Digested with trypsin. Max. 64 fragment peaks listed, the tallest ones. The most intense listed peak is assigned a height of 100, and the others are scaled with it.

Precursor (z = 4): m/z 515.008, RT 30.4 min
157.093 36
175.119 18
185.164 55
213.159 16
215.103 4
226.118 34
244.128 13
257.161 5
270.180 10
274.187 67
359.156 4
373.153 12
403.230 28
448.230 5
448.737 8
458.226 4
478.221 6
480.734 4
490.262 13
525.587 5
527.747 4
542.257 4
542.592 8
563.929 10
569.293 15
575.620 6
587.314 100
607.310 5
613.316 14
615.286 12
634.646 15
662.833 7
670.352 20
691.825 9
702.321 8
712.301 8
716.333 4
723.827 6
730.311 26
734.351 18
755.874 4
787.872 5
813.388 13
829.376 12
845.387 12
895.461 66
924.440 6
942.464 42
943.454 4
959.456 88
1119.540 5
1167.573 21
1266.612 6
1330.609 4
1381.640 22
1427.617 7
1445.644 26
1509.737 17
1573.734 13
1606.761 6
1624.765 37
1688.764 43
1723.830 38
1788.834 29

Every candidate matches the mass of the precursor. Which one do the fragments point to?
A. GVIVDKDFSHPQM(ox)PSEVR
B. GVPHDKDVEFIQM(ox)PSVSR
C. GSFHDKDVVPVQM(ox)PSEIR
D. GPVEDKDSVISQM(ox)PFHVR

Answer: A
Counting the matched b and y ions gives 12 for A, 1 for B, 1 for C and 2 for D.

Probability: 99%
Ions assigned: 175.12 y1 +R, 274.19 y2 +V, 403.23 y3 +E, 490.26 y4 +S, 587.31 y5 +P, 734.35 y6 +M(ox), 959.46 y8 +PQ, 1330.61 y11 +FSH, 1445.64 y12 +D, 1573.73 y13 +K, 1688.76 y14 +D, 270.18 b3 +GVI, 257.16 y2-17, 670.35 y6-64, 716.33 y6-18, 845.39 y7-17, 895.46 y8-64, 1266.61 y11-64, 1381.64 y12-64, 1427.62 y12-18, 1509.74 y13-64, 1624.77 y14-64, 1723.83 y15-64, 185.16 int(VI-28), 213.16 int(VI), 215.10 int(VD), 226.12 int(PQ), 244.13 int(DK), 359.16 int(DKD), 373.15 int(PQM(ox)), 458.23 int(VDKD)